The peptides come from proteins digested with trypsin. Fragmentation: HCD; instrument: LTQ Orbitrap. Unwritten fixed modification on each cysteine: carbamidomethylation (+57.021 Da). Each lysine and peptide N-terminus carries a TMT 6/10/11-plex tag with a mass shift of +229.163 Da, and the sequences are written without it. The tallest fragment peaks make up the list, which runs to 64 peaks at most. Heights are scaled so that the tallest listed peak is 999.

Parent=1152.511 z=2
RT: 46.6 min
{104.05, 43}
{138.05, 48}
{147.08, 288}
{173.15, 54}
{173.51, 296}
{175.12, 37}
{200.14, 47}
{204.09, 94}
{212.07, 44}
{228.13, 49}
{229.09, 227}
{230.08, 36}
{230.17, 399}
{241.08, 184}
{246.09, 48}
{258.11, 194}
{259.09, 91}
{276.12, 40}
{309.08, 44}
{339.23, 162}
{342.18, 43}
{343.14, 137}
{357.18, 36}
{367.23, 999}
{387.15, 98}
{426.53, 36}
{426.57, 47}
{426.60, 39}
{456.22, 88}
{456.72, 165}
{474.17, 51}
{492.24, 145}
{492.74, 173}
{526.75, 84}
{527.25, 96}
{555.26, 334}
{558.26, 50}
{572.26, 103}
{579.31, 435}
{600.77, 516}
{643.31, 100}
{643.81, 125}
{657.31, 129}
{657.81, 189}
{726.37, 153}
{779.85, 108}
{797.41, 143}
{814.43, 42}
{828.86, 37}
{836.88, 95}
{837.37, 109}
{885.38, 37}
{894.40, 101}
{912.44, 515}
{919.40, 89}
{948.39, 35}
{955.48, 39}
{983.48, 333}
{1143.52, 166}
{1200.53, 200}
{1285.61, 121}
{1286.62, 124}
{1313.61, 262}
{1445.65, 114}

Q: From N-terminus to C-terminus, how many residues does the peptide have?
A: 18 amino acid residues.

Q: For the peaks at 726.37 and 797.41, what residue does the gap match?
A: It works out to 71.04, which fits alanine (A) (residue mass 71.04).

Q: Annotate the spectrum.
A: y1 at 147.08 | y2 at 276.12 | b1 at 367.23 | b3 at 579.31 | b4 at 726.37 | b5 at 797.41 | b6 at 912.44 | b7 at 983.48 | b8 at 1143.52 | b9 at 1200.53 | b9 2+ at 600.77 | b10 at 1313.61 | b10 2+ at 657.31 | b12 2+ at 779.85 | b13 2+ at 836.88 | y2-H2O at 258.11 | y2-NH3 at 259.09 | y3-H2O at 387.15 | b14-NH3 2+ at 885.38 | a1 at 339.23 | a7 at 955.48 | a10 at 1285.61 | int(NI-CO) at 200.14 | int(NI) at 228.13 | int(NN) at 229.09 | int(MN) at 246.09 | int(NNI) at 342.18 | int(NNN) at 343.14 | int(NIE) at 357.18 | int(NNNI) at 456.22 | int(MNNN) at 474.17 | imm M at 104.05 | whole tag at 230.17 | b10 2+ isotope at 657.81 | b13 2+ isotope at 837.37 | a10 isotope at 1286.62

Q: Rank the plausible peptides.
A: HPDFADACGLMNNNIEEQ, probability 99%

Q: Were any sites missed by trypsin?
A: No, none.